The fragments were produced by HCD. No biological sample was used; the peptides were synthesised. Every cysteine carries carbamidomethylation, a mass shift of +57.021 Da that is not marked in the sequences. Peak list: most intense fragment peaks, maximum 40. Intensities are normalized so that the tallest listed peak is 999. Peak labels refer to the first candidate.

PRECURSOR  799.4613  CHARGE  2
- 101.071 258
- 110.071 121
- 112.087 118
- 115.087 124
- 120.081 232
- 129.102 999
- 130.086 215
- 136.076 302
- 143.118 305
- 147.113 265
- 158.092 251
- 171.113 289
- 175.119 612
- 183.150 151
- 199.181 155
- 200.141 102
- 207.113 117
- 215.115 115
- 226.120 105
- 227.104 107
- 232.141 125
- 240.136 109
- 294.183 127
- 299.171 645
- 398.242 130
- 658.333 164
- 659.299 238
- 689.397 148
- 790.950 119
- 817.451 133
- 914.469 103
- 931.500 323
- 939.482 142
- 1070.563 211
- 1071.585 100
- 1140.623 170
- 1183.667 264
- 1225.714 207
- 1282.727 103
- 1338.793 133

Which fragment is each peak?
101.071: imm. Q
112.087: imm. R-NH3
143.118: a_2
158.092: y_1-NH3
171.113: b_2
175.119: y_1
215.115: y_2-NH3
232.141: y_2
299.171: b_3
398.242: b_4
689.397: y_7
790.950: prec-NH3++
817.451: y_8
914.469: y_9-NH3
931.500: y_9
1070.563: y_10-NH3
1140.623: b_11
1183.667: y_11-NH3
1282.727: y_12-NH3

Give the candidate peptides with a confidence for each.
* GLQVLRNQGSSLLGR - 0.99